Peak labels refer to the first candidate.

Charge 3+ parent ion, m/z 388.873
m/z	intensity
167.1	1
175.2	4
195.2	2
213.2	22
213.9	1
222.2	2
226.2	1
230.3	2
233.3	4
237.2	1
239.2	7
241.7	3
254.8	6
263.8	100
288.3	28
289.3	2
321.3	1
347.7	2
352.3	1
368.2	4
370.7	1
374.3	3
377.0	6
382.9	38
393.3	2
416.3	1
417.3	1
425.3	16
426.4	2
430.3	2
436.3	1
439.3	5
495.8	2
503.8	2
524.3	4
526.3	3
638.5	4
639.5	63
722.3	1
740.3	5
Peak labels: 175.2 is y1 | 288.3 is y2 | 425.3 is y3 | 213.2 is y3²⁺ | 526.3 is y4 | 263.8 is y4²⁺ | 524.3 is b2 | 639.5 is b3 | 740.3 is b4 | 439.3 is b5²⁺ | 254.8 is y4-H2O²⁺ | 382.9 is p-H2O³⁺ | 426.4 is y3 iso1
Candidates, best first:
1) [+229.1629]-YMDTHLR (prob. 99%)
PTMs: a TMT 6/10/11-plex tag on the N-terminus; Formula: C48[13C]4H82N13[15N]O14S; Calculated mass: 1163.5960 Da; Intensity explained: 83%; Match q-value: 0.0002; Source protein: Phytoene dehydrogenase (PAPYR_5236, A0ABQ8UIA1); Protein's organism: Paratrimastix pyriformis; Residues the ladder does not order: Y1-M2

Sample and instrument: organism=Paratrimastix pyriformis. Conditions of this sample: material: cells; tmt channels: differential centrifugation subcellular fractions (LOPIT). Proteolytic enzyme: trypsin. Instrument: Orbitrap Fusion (fragmentation by CID). Fragment masses are of low resolution, good to about 0.5 m/z.